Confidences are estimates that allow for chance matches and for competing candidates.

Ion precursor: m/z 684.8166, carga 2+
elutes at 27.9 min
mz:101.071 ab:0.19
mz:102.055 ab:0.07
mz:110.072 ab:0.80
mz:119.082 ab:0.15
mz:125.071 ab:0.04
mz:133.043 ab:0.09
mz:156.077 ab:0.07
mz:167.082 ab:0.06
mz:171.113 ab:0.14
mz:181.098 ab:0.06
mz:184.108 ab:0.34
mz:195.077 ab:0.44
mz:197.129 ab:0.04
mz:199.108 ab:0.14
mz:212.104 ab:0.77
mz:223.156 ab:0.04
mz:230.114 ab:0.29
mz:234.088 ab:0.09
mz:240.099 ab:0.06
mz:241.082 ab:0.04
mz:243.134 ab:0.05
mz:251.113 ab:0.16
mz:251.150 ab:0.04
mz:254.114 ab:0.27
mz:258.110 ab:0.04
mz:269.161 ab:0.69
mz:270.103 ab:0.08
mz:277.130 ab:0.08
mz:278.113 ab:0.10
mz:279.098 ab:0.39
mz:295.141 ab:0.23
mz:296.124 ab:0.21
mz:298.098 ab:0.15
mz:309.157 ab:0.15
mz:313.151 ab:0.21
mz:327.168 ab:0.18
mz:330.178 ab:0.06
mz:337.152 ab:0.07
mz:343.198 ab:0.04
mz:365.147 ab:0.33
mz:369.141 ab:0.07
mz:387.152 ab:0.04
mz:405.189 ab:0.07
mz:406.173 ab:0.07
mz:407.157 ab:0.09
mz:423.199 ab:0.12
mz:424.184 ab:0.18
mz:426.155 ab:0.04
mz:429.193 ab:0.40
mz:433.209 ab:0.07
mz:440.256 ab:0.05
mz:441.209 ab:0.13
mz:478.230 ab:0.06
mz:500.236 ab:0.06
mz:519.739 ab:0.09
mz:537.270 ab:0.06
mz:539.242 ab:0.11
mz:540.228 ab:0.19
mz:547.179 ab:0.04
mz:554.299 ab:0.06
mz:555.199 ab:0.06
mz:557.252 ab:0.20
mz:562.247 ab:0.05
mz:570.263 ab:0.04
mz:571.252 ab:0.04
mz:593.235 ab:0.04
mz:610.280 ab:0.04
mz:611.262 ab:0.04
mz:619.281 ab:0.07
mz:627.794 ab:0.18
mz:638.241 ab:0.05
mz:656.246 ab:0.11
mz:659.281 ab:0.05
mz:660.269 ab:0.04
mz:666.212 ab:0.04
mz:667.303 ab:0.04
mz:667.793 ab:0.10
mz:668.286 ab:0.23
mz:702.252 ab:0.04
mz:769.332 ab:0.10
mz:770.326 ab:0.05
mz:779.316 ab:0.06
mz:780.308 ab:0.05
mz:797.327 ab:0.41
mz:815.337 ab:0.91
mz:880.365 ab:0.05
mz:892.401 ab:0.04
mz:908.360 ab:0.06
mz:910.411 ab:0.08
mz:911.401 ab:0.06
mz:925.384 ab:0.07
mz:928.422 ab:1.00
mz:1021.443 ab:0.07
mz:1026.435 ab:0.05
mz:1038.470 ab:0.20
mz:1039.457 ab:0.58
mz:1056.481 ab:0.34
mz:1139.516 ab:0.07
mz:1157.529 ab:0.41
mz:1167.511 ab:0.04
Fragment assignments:
m/z 269.161: y2
m/z 429.193: y3
m/z 557.252: y4
m/z 815.337: y6
m/z 928.422: y7
m/z 1056.481: y8
m/z 1157.529: y9
m/z 627.794: y10^2
m/z 212.104: b2
m/z 313.151: b3
m/z 441.209: b4
m/z 554.299: b5
m/z 251.150: y2-18
m/z 539.242: y4-18
m/z 540.228: y4-17
m/z 668.286: y5-18
m/z 797.327: y6-18
m/z 910.411: y7-18
m/z 911.401: y7-17
m/z 1038.470: y8-18
m/z 1039.457: y8-17
m/z 519.739: y8-18^2
m/z 1139.516: y9-18
m/z 570.263: y9-18^2
m/z 619.281: y10-17^2
m/z 195.077: b2-17
m/z 295.141: b3-18
m/z 296.124: b3-17
m/z 423.199: b4-18
m/z 424.184: b4-17
m/z 537.270: b5-17
m/z 184.108: a2
m/z 171.113: internal PT-28
m/z 181.098: internal PT-18
m/z 199.108: internal PT
m/z 230.114: internal TQ
m/z 240.099: internal EQ-18
m/z 243.134: internal LE
m/z 258.110: internal EQ
m/z 270.103: internal C[+57.0215]H-28
m/z 298.098: internal C[+57.0215]H
m/z 309.157: internal PTQ-18
m/z 327.168: internal PTQ
m/z 343.198: internal TQL
m/z 369.141: internal EEQ-18
m/z 387.152: internal EEQ
m/z 426.155: internal QC[+57.0215]H
m/z 500.236: internal QLEE
m/z 555.199: internal EQC[+57.0215]H
m/z 101.071: imm(Q)
m/z 102.055: imm(E)
m/z 110.072: imm(H)
m/z 133.043: imm(C(cam))
Top candidate: NPTQLEEQC[+57.0215]HI, 0.99
Modifications: carbamidomethylation on C9 | Matched intensity: 76% | Backbone bonds with an ion: 8 of 10 | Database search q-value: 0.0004 | Taxon: Bos taurus | Precursor neutral mass: 1367.619 Da | Order not fixed by the main ion series: H10-I11

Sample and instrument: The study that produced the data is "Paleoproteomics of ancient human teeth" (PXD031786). The sample was sourced from Homo sapiens. Sample details: material: ancient tooth. Digestion was done with trypsin. Note that the instrument was Orbitrap Exploris 480.